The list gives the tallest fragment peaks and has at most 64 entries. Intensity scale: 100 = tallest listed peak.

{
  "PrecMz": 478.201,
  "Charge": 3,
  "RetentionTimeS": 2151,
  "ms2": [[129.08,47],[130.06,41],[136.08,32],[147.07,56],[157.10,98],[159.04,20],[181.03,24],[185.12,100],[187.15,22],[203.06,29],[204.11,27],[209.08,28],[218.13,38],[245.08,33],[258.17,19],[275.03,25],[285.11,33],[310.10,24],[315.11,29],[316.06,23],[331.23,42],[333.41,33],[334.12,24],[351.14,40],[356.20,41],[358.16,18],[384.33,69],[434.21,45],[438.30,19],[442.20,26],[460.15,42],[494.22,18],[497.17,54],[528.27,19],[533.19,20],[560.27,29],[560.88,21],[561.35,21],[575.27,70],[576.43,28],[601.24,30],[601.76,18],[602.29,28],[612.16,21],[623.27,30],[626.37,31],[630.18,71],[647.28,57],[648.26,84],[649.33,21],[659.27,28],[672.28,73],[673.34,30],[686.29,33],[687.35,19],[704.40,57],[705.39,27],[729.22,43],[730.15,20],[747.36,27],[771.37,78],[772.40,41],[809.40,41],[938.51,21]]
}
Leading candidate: DDM[Oxidation]HDVEDELAK
Conf.: near certain, 99%
Also possible: n/a
Elemental formula: C57H89N15O26S
Intensity explained: 32%
Bonds covered: 10 of 11
Protein match: Gamma-adducin (ADD3, Q9UEY8)
Neutral mass: 1431.581 Da
Fragment ions: y1+ (147.07), y2+ (218.13), y3+ (331.23), y5+ (575.27), y6+ (704.40), y9++ (528.27), y10++ (601.76), y11++ (659.27), b4++ (258.17), b5+ (630.18), b6+ (729.22), y1-H2O+ (129.08), y4-H2O+ (442.20), b4-H2O+ (497.17), b5-H2O+ (612.16), a2+ (203.06), y4+ or y8++ (460.15), y5+ isotope (576.43), y6+ isotope (705.39), b6+ isotope (730.15)

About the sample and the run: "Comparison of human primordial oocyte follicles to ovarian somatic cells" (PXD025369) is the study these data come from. Biological source: Homo sapiens. Protein cleavage by trypsin. Instrument used: Orbitrap Eclipse. Fragmentation used: HCD. The fragment scans are low resolution (about ±0.5 m/z).